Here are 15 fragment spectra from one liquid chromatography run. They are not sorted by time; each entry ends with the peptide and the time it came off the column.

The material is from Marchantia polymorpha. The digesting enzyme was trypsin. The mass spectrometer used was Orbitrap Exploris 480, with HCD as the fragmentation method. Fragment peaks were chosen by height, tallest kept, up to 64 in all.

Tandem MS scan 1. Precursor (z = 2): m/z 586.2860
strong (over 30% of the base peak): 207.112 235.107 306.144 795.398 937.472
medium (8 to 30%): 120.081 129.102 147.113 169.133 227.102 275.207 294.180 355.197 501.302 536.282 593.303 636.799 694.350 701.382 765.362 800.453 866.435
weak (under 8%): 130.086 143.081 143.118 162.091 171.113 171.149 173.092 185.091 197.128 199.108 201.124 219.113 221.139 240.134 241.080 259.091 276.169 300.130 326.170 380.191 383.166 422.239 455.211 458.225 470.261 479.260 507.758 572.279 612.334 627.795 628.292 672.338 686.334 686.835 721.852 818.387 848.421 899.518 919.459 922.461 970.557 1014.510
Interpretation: SFAATTGGGGAFK - fairly high, 90%
Fragment assignments:
147.11  y1+ +K
294.18  y2+ +F
422.24  y4+ +GA
479.26  y5+ +G
536.28  y6+ +G
593.30  y7+ +G
694.35  y8+ +T
795.40  y9+ +T
866.44  y10+ +A
937.47  y11+ +A
235.11  b2+ +SF
306.14  b3+ +A
129.10  y1-H2O+
130.09  y1-NH3+
276.17  y2-H2O+
848.42  y10-H2O+
919.46  y11-H2O+
207.11  a2+
143.08  int. AA
173.09  int. AT
219.11  int. FA
120.08  Imm-F
Eluted at 50.7 min

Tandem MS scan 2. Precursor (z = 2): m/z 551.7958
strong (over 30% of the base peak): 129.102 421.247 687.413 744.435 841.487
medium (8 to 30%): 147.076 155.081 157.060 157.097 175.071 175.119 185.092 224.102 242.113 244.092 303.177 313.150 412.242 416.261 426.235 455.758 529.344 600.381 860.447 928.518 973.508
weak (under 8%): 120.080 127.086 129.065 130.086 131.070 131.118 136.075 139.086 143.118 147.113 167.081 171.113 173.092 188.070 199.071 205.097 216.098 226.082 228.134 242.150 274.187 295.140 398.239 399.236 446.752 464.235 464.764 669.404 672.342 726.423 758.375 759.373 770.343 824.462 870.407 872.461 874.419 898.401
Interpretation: SSSPGSAILQR - high, 99%
Fragment assignments:
175.12  y1+ +R
303.18  y2+ +Q
416.26  y3+ +L
529.34  y4+ +I
600.38  y5+ +A
687.41  y6+ +S
744.44  y7+ +G
841.49  y8+ +P
421.25  y8++
928.52  y9+ +S
464.76  y9++
175.07  b2+ +SS
399.24  y3-NH3+
669.40  y6-H2O+
726.42  y7-H2O+
824.46  y8-NH3+
412.24  y8-H2O++
455.76  y9-H2O++
157.06  b2-H2O+
244.09  b3-H2O+
147.08  a2+
127.09  int. PG-CO
155.08  int. PG
157.10  int. SP-CO
167.08  int. SP-H2O
185.09  int. SP
216.10  int. GSA
224.10  int. SPG-H2O
242.11  int. SPG
242.15  int. LQ
313.15  int. PGSA
426.24  int. PGSAI
Eluted at 46.8 min

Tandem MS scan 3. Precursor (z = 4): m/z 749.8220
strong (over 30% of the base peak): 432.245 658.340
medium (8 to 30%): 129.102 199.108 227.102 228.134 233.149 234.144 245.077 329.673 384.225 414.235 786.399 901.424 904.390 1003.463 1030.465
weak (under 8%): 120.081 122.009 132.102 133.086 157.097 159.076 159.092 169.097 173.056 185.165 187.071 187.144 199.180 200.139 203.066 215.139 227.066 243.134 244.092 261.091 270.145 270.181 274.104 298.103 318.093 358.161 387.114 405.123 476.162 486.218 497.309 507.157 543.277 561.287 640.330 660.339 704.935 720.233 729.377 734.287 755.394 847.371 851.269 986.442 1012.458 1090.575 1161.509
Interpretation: GVINLEEC(+45.99)VIEDASDSDMEDGAPEPTSK - high, 99%
Fragment assignments:
234.14  y2+ +SK
432.25  y4+ +PT
561.29  y5+ +E
658.34  y6+ +P
329.67  y6++
729.38  y7+ +A
786.40  y8+ +G
901.42  y9+ +D
1030.47  y10+ +E
1161.51  y11+ +M
157.10  b2+ +GV
270.18  b3+ +I
384.23  b4+ +N
497.31  b5+ +L
755.39  b7+ +EE
904.39  b8+ +C(+45.99)
1003.46  b9+ +V
414.24  y4-H2O+
543.28  y5-H2O+
640.33  y6-H2O+
1012.46  y10-H2O+
129.10  a2+
159.08  int. AS
169.10  int. AP
173.06  int. DG
187.07  int. DA
199.11  int. PT
200.14  int. IN-CO
203.07  int. SD
215.14  int. LE-CO
227.07  int. ED-H2O
227.10  int. PE
228.13  int. IN
243.13  int. LE
244.09  int. DGA
245.08  int. ED
261.09  int. ME
274.10  int. DAS
318.09  int. DSD
358.16  int. IED
405.12  int. SDSD
486.22  int. NLEE
507.16  int. EEC(+45.99)V
Eluted at 120.5 min

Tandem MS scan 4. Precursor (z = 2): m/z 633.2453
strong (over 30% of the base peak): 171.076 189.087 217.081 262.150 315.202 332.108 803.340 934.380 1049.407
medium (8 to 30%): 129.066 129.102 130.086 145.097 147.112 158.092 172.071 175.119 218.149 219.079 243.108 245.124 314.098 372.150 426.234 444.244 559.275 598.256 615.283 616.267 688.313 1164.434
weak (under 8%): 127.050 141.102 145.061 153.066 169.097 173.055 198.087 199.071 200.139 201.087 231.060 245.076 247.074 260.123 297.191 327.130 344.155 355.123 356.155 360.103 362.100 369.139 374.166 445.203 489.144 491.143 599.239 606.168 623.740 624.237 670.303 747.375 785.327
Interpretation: TDDMDEDEPAK - high, 99%
Fragment assignments:
147.11  y1+ +K
218.15  y2+ +A
315.20  y3+ +P
444.24  y4+ +E
559.28  y5+ +D
688.31  y6+ +E
803.34  y7+ +D
934.38  y8+ +M
1049.41  y9+ +D
1164.43  y10+ +D
217.08  b2+ +TD
332.11  b3+ +D
129.10  y1-H2O+
130.09  y1-NH3+
200.14  y2-H2O+
297.19  y3-H2O+
426.23  y4-H2O+
670.30  y6-H2O+
785.33  y7-H2O+
199.07  b2-H2O+
314.10  b3-H2O+
189.09  a2+
624.24  p-H2O++
141.10  int. PA-CO
169.10  int. PA
219.08  int. DM-CO
231.06  int. DD
245.08  int. DE
247.07  int. DM
360.10  int. DED
362.10  int. DDM
489.14  int. DEDE
491.14  int. DMDE
Eluted at 29.9 min

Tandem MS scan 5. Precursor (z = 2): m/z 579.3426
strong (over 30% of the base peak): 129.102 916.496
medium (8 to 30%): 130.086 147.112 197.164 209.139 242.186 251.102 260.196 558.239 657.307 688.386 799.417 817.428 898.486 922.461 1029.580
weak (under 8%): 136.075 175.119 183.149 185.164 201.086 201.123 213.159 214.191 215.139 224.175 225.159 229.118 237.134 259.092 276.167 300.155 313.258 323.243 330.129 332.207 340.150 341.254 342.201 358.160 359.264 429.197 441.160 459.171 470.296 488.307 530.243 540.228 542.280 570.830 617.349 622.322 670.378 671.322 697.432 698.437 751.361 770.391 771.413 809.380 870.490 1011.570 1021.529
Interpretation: KIVEAEEVLK - high, 99%
Fragment assignments:
147.11  y1+ +K
260.20  y2+ +L
359.26  y3+ +V
488.31  y4+ +E
617.35  y5+ +E
688.39  y6+ +A
817.43  y7+ +E
916.50  y8+ +V
1029.58  y9+ +I
242.19  b2+ +KI
341.25  b3+ +V
470.30  b4+ +E
670.38  b6+ +AE
799.42  b7+ +E
898.49  b8+ +V
1011.57  b9+ +L
129.10  y1-H2O+
130.09  y1-NH3+
224.18  b2-H2O+
225.16  b2-NH3+
323.24  b3-H2O+
214.19  a2+
313.26  a3+
870.49  a8+
570.83  p-NH3++
185.16  int. IV-CO
201.09  int. EA
201.12  int. VE-CO
213.16  int. IV
229.12  int. VE
259.09  int. EE
300.16  int. VEA
330.13  int. EAE
340.15  int. EEV-H2O
342.20  int. IVE
358.16  int. EEV
429.20  int. VEAE
459.17  int. EAEE
Eluted at 46.4 min

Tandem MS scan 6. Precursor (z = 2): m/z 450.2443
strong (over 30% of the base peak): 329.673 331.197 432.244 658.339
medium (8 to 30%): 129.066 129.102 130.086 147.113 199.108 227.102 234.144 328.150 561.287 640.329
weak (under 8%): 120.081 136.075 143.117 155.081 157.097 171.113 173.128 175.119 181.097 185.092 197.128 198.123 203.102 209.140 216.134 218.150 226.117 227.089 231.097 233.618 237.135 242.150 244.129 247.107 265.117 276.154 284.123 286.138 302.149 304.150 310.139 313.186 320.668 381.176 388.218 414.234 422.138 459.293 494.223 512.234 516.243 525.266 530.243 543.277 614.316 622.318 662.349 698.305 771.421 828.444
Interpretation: AGLPETPSK - high, 99%
Fragment assignments:
147.11  y1+ +K
234.14  y2+ +S
331.20  y3+ +P
432.24  y4+ +T
561.29  y5+ +E
658.34  y6+ +P
329.67  y6++
771.42  y7+ +L
828.44  y8+ +G
129.07  b2+ +AG
242.15  b3+ +L
129.10  y1-H2O+
130.09  y1-NH3+
216.13  y2-H2O+
313.19  y3-H2O+
414.23  y4-H2O+
543.28  y5-H2O+
640.33  y6-H2O+
320.67  y6-H2O++
143.12  int. GL-CO
157.10  int. PS-CO
171.11  int. GL
181.10  int. TP-H2O
185.09  int. PS
199.11  int. TP
203.10  int. ET-CO
227.10  int. PE
231.10  int. ET
286.14  int. TPS
310.14  int. PET-H2O
328.15  int. PET
512.23  int. PETPS
Eluted at 34.3 min

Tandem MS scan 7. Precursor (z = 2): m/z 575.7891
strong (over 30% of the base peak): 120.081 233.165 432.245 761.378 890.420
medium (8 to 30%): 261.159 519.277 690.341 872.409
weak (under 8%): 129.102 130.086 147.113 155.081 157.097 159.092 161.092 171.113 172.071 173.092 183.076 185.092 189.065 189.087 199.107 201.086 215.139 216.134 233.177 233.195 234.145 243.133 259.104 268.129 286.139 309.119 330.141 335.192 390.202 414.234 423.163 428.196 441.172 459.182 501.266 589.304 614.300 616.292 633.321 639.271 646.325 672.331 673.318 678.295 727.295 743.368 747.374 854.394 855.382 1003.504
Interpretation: FIEAGNSPTSK - high, 99%
Fragment assignments:
147.11  y1+ +K
234.15  y2+ +S
335.19  y3+ +T
432.25  y4+ +P
519.28  y5+ +S
633.32  y6+ +N
690.34  y7+ +G
761.38  y8+ +A
890.42  y9+ +E
1003.50  y10+ +I
261.16  b2+ +FI
390.20  b3+ +E
129.10  y1-H2O+
130.09  y1-NH3+
216.13  y2-H2O+
414.23  y4-H2O+
501.27  y5-H2O+
616.29  y6-NH3+
672.33  y7-H2O+
673.32  y7-NH3+
743.37  y8-H2O+
872.41  y9-H2O+
233.17  a2+
157.10  int. SP-CO
161.09  int. TS-CO
171.11  int. PT-CO
172.07  int. GN
173.09  int. EA-CO
183.08  int. EA-H2O
185.09  int. SP
189.09  int. TS
199.11  int. PT
201.09  int. EA
215.14  int. IE-CO
243.13  int. IE
259.10  int. GNS
268.13  int. SPT-H2O
286.14  int. SPT
330.14  int. AGNS
120.08  Imm-F
Eluted at 35.4 min

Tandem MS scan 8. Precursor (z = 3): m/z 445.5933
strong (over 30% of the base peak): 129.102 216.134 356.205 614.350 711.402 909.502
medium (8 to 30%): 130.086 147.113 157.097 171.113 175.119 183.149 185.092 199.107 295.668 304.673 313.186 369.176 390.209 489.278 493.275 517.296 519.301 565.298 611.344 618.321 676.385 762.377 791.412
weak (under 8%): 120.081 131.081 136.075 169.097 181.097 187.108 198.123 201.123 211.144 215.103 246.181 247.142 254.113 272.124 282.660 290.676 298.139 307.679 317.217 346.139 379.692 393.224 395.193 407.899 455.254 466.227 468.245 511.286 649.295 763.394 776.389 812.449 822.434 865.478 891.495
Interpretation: LPSKPTPPAEAVK - high, 99%
Fragment assignments:
147.11  y1+ +K
246.18  y2+ +V
317.22  y3+ +A
517.30  y5+ +AE
614.35  y6+ +P
307.68  y6++
711.40  y7+ +P
356.21  y7++
812.45  y8+ +T
909.50  y9+ +P
455.25  y9++
519.30  y10++ +K
611.34  y12++ +PS
407.90  y12+++
211.14  b2+ +LP
129.10  y1-H2O+
130.09  y1-NH3+
891.50  y9-H2O+
183.15  a2+
157.10  int. PS-CO
169.10  int. PA
171.11  int. AV
181.10  int. PT-H2O
185.09  int. PS
198.12  int. SK-H2O
199.11  int. PT
216.13  int. SK
254.11  int. AEA-H2O
272.12  int. AEA
298.14  int. PAE
313.19  int. PSK
369.18  int. PAEA
395.19  int. PPAE
466.23  int. PPAEA
468.25  int. PAEAV
511.29  int. PSKPT
565.30  int. PPAEAV
Eluted at 36.6 min

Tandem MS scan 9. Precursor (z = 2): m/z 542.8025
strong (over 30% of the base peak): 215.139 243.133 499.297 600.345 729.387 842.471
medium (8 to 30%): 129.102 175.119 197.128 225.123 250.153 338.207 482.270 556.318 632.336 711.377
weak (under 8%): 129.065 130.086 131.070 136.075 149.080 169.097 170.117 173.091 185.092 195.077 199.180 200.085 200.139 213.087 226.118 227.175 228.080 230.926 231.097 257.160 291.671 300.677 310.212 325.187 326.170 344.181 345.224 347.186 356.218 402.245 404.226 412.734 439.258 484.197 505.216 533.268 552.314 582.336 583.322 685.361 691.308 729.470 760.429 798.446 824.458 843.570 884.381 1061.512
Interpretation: EILETPGAVR - high, 99%
Fragment assignments:
175.12  y1+ +R
345.22  y3+ +AV
402.25  y4+ +G
499.30  y5+ +P
250.15  y5++
600.35  y6+ +T
300.68  y6++
729.39  y7+ +E
842.47  y8+ +L
243.13  b2+ +EI
356.22  b3+ +L
257.16  y2-NH3+
482.27  y5-NH3+
582.34  y6-H2O+
583.32  y6-NH3+
291.67  y6-H2O++
711.38  y7-H2O+
824.46  y8-H2O+
412.73  y8-H2O++
225.12  b2-H2O+
338.21  b3-H2O+
215.14  a2+
129.07  int. GA
199.18  int. IL-CO
213.09  int. ET-H2O
226.12  int. PGA
227.18  int. IL
231.10  int. ET
325.19  int. PGAV
326.17  int. LET-H2O
344.18  int. LET
Eluted at 56.3 min

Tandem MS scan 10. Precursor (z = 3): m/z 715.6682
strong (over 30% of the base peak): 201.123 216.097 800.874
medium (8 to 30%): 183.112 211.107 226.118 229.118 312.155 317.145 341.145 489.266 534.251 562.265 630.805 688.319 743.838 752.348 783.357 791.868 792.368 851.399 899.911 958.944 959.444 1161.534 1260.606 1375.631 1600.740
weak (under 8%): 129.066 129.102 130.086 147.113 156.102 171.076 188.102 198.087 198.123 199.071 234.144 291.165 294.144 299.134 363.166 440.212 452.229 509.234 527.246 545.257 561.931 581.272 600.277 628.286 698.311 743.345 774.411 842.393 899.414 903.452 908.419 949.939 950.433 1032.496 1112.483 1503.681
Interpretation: EVTNTPQDVEEEREPTGSK - high, 99%
Fragment assignments:
147.11  y1+ +K
234.14  y2+ +S
291.17  y3+ +G
489.27  y5+ +PT
774.41  y7+ +RE
903.45  y8+ +E
452.23  y8++
1032.50  y9+ +E
1161.53  y10+ +E
581.27  y10++
1260.61  y11+ +V
630.81  y11++
1375.63  y12+ +D
688.32  y12++
1503.68  y13+ +Q
752.35  y13++
1600.74  y14+ +P
800.87  y14++
851.40  y15++ +T
908.42  y16++ +N
958.94  y17++ +T
229.12  b2+ +EV
545.26  b5+ +TNT
129.10  y1-H2O+
130.09  y1-NH3+
743.35  y13-H2O++
743.84  y13-NH3++
791.87  y14-H2O++
792.37  y14-NH3++
842.39  y15-H2O++
899.41  y16-H2O++
899.91  y16-NH3++
949.94  y17-H2O++
950.43  y17-NH3++
211.11  b2-H2O+
312.16  b3-H2O+
527.25  b5-H2O+
201.12  a2+
188.10  int. TN-CO
198.09  int. TN-H2O
198.12  int. PQ-CO
216.10  int. TN
226.12  int. PQ
299.13  int. TNT-H2O
317.15  int. TNT
341.15  int. PQD
440.21  int. PQDV
959.44  y17++ isotope
Eluted at 39.4 min

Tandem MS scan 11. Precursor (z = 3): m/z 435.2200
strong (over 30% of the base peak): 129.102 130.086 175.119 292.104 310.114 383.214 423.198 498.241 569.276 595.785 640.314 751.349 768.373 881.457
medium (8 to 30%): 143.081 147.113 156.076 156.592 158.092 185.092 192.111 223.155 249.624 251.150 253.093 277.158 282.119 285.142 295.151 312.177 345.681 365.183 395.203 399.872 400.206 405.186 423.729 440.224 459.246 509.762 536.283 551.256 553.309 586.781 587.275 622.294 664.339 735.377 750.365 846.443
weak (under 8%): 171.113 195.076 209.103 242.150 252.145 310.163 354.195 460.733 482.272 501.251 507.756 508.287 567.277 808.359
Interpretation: IGDHLQAADAHR - high, 99%
Fragment assignments:
175.12  y1+ +R
312.18  y2+ +H
156.59  y2++
383.21  y3+ +A
192.11  y3++
498.24  y4+ +D
249.62  y4++
569.28  y5+ +A
285.14  y5++
640.31  y6+ +A
768.37  y7+ +Q
881.46  y8+ +L
509.76  y9++ +H
567.28  y10++ +D
595.79  y11++ +G
171.11  b2+ +IG
423.20  b4+ +DH
536.28  b5+ +L
664.34  b6+ +Q
735.38  b7+ +A
158.09  y1-NH3+
295.15  y2-NH3+
750.37  y7-H2O+
751.35  y7-NH3+
501.25  y9-NH3++
586.78  y11-H2O++
587.28  y11-NH3++
405.19  b4-H2O+
395.20  a4+
508.29  a5+
143.08  int. AA
209.10  int. AH
223.16  int. HL-CO
242.15  int. LQ
251.15  int. HL
253.09  int. DH
310.11  int. GDH
Eluted at 25.3 min

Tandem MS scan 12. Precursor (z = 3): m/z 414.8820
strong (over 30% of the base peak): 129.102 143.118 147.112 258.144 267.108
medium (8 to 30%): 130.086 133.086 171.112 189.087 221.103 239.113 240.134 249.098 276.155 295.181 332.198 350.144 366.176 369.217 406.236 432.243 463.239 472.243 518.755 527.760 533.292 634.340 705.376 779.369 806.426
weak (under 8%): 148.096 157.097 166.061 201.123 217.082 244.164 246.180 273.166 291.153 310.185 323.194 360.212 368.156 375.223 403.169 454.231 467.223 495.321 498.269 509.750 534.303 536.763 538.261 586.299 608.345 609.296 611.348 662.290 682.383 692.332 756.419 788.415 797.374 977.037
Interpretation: AVEHTATTGVEK - high, 99%
Fragment assignments:
147.11  y1+ +K
276.16  y2+ +E
375.22  y3+ +V
432.24  y4+ +G
533.29  y5+ +T
634.34  y6+ +T
705.38  y7+ +A
806.43  y8+ +T
472.24  y9++ +H
536.76  y10++ +E
586.30  y11++ +V
171.11  b2+ +AV
538.26  b5+ +EHT
609.30  b6+ +A
129.10  y1-H2O+
130.09  y1-NH3+
258.14  y2-H2O+
788.42  y8-H2O+
463.24  y9-H2O++
527.76  y10-H2O++
692.33  b7-H2O+
143.12  a2+
157.10  int. GV
221.10  int. HT-H2O
239.11  int. HT
249.10  int. EH-H2O
267.11  int. EH
350.14  int. EHT-H2O
366.18  int. VEH
368.16  int. EHT
467.22  int. VEHT
Eluted at 16.8 min

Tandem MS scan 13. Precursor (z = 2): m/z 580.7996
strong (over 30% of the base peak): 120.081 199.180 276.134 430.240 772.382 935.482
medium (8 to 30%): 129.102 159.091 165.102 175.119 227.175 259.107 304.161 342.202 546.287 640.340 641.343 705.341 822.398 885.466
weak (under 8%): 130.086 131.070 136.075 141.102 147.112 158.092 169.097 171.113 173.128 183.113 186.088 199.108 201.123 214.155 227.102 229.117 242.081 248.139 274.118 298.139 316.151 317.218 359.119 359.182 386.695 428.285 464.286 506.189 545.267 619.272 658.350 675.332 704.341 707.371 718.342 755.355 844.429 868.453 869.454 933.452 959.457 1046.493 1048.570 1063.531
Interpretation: FQIPEIEER - high, 99%
Fragment assignments:
175.12  y1+ +R
304.16  y2+ +E
546.29  y4+ +IE
675.33  y5+ +E
772.38  y6+ +P
386.70  y6++
885.47  y7+ +I
276.13  b2+ +FQ
158.09  y1-NH3+
755.36  y6-NH3+
259.11  b2-NH3+
248.14  a2+
199.11  int. PE-CO
227.10  int. PE
120.08  Imm-F
Eluted at 81.3 min

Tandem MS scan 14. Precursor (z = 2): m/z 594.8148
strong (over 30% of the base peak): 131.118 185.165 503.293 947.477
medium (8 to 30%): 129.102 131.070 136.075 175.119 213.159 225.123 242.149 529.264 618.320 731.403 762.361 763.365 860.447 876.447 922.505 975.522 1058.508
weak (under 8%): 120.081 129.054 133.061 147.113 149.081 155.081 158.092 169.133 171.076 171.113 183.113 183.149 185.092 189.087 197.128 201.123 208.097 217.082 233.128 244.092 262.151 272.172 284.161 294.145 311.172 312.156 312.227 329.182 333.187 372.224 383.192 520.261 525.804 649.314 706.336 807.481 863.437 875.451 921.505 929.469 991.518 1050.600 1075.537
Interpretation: LQSELDGLASR - high, 99%
Fragment assignments:
175.12  y1+ +R
262.15  y2+ +S
333.19  y3+ +A
503.29  y5+ +GL
618.32  y6+ +D
731.40  y7+ +L
860.45  y8+ +E
947.48  y9+ +S
1075.54  y10+ +Q
242.15  b2+ +LQ
329.18  b3+ +S
158.09  y1-NH3+
929.47  y9-H2O+
1058.51  y10-NH3+
529.26  y10-H2O++
225.12  b2-NH3+
311.17  b3-H2O+
312.16  b3-NH3+
171.11  int. GL
189.09  int. SE-CO
217.08  int. SE
Eluted at 62.0 min

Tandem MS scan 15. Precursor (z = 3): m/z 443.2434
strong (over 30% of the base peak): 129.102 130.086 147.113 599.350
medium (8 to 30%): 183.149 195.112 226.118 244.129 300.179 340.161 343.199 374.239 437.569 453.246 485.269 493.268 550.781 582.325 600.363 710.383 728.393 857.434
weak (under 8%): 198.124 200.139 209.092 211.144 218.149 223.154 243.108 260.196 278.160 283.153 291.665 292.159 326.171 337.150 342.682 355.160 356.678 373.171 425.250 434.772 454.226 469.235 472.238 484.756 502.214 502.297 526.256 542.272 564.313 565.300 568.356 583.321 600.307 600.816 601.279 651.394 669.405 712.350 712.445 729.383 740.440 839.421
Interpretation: KVDKEEPQNLK - high, 99%
Fragment assignments:
147.11  y1+ +K
260.20  y2+ +L
374.24  y3+ +N
502.30  y4+ +Q
599.35  y5+ +P
300.18  y5++
728.39  y6+ +E
857.43  y7+ +E
493.27  y8++ +K
550.78  y9++ +D
343.20  b3+ +KVD
729.38  b6+ +KEE
129.10  y1-H2O+
130.09  y1-NH3+
485.27  y4-NH3+
710.38  y6-H2O+
839.42  y7-H2O+
484.76  y8-NH3++
542.27  y9-NH3++
211.14  b2-NH3+
326.17  b3-NH3+
582.33  b5-H2O+
291.67  b5-H2O++
292.16  b5-NH3++
712.35  b6-NH3+
356.68  b6-NH3++
469.24  b8-NH3++
526.26  b9-NH3++
437.57  p-NH3+++
198.12  int. PQ-CO
226.12  int. PQ
243.11  int. QN
244.13  int. DK
337.15  int. EPQ-H2O
340.16  int. PQN
355.16  int. EPQ
373.17  int. DKE
453.25  int. PQNL
472.24  int. VDKE
502.21  int. DKEE
Eluted at 16.6 min